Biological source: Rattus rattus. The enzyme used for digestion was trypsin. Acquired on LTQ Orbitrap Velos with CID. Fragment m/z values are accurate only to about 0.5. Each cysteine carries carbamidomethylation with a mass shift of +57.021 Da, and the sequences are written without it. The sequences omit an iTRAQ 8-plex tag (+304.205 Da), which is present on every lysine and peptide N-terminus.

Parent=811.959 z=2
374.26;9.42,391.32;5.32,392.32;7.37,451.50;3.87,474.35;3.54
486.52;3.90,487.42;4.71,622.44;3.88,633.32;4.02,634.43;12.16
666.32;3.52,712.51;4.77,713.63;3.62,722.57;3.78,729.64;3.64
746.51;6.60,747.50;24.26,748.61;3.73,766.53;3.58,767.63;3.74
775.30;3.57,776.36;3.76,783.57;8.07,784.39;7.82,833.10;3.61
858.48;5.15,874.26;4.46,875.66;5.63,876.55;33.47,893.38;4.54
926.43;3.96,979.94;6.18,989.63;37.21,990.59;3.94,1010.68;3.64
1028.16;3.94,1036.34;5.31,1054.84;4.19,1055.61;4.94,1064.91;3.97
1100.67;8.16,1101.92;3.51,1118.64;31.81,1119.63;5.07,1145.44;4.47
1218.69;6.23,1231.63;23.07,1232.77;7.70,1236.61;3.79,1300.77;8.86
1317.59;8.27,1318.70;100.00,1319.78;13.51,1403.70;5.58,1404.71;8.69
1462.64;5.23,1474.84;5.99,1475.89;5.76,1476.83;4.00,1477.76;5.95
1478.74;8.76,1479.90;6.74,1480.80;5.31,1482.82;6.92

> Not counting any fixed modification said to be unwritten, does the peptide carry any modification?
No modifications to list.

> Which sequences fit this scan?
1) SIELECLSIVR (confidence 99%)

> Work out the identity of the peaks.
y8: 989.63
y7: 876.55
y9: 1118.64
y6 or b4: 747.50
y10: 1231.63
b3: 634.43
y6^2: 374.26
y9-H2O: 1100.67
y10 iso1: 1232.77
b1: 392.32
b8-H2O: 1218.69
y9 iso1: 1119.63
b2-H2O: 487.42
y8 iso1: 990.59
b8: 1236.61
y4: 474.35